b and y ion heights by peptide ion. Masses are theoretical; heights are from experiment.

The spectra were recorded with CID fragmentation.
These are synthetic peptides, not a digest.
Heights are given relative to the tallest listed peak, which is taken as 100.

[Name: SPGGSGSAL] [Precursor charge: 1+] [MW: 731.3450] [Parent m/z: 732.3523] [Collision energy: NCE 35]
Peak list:
299.135=9.6 <b4>
347.193=1.9 <y4>
386.167=17.3 <b5>
434.225=9.6 <y5>
443.188=17.3 <b6>
491.246=19.2 <y6>
530.221=53.9 <b7>
548.267=59.6 <y7>
601.258=100.0 <b8>
645.320=32.7 <y8>

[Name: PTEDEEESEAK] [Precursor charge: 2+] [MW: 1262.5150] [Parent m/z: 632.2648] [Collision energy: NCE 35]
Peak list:
199.108=13.0 <b2>
218.150=17.4 <y2>
328.150=13.0 <b3>
346.659=8.7 <y6^2>
347.193=8.7 <y3>
434.225=30.4 <y4>
443.177=39.1 <b4>
468.693=8.7 <y8^2>
533.215=21.7 <y9^2>
563.267=34.8 <y5>
572.220=17.4 <b5>
583.738=21.7 <y10^2>
692.310=26.1 <y6>
701.262=8.7 <b6>
821.352=43.5 <y7>
830.305=17.4 <b7>
917.337=8.7 <b8>
936.379=60.9 <y8>
1046.380=30.4 <b9>
1065.422=100.0 <y9>
1117.417=13.0 <b10>
1166.469=52.2 <y10>

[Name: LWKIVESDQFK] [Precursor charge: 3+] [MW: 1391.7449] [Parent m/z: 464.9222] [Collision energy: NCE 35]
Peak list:
147.113=1.0 <y1>
294.181=4.0 <y2>
300.171=13.0 <b2>
312.653=6.0 <y5^2>
320.713=4.0 <b5^2>
385.234=8.0 <b6^2>
422.240=6.0 <y3>
426.709=2.0 <y7^2>
428.266=3.0 <b3>
486.263=3.0 <b8^2>
537.267=5.0 <y4>
541.350=3.0 <b4>
547.298=73.0 <y9^2>
624.299=26.0 <y5>
640.418=100.0 <b5>
753.341=12.0 <y6>
769.461=3.0 <b6>
852.410=3.0 <y7>
965.494=4.0 <y8>

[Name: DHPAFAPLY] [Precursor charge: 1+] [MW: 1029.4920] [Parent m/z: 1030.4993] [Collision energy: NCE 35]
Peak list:
350.146=1.0 <b3>
392.218=8.0 <y3>
421.183=7.0 <b4>
463.255=3.0 <y4>
568.251=21.0 <b5>
639.289=100.0 <b6>
736.341=3.0 <b7>
778.413=49.0 <y7>
849.425=25.0 <b8>
915.472=7.0 <y8>

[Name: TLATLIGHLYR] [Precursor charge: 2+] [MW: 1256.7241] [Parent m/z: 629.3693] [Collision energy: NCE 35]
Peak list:
215.139=10.0 <b2>
286.176=5.0 <b3>
338.182=14.0 <y2>
379.719=3.0 <y6^2>
387.224=6.0 <b4>
436.261=6.0 <y7^2>
451.266=15.0 <y3>
486.785=22.0 <y8^2>
500.308=13.0 <b5>
522.303=66.0 <y9^2>
578.846=5.0 <y10^2>
588.325=29.0 <y4>
613.392=9.0 <b6>
645.347=100.0 <y5>
670.413=2.0 <b7>
758.431=74.0 <y6>
807.472=9.0 <b8>
871.515=25.0 <y7>
920.556=12.0 <b9>
972.562=21.0 <y8>
1043.600=27.0 <y9>
1083.620=9.0 <b10>

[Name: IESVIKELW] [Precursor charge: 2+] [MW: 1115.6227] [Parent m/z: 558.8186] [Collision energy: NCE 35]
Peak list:
205.097=32.0 <y1>
243.134=39.0 <b2>
318.181=10.0 <y2>
330.166=7.0 <b3>
429.234=11.0 <b4>
437.755=2.0 <y7^2>
447.224=4.0 <y3>
456.774=10.0 <b8^2>
502.277=3.0 <y8^2>
542.318=13.0 <b5>
575.319=22.0 <y4>
670.413=6.0 <b6>
688.403=40.0 <y5>
787.471=9.0 <y6>
799.456=13.0 <b7>
874.503=100.0 <y7>
912.540=78.0 <b8>
1003.546=4.0 <y8>